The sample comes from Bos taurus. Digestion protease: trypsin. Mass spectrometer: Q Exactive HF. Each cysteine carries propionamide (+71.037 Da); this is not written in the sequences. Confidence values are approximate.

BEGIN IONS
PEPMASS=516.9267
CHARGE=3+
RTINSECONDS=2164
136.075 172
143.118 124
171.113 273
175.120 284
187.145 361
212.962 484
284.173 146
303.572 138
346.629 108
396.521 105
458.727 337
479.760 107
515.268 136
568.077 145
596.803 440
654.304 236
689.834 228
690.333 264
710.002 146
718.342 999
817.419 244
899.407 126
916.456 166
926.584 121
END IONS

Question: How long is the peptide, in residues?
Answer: 13 residues.

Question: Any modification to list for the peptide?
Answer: No reportable modification.

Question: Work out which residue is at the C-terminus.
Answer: Arginine, R.

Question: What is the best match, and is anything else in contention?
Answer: IGADYIPTEEERR, firm

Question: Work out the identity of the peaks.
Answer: immonium Y (136.075), a2 (143.118), b2 (171.113), y1 (175.120), y7++ (458.727), y8++ (515.268), y9++ (596.803), y10++ (654.304), y11++ (689.834), y11++ isotope (690.333), y5 (718.342), y7-NH3 (899.407), y7 (916.456)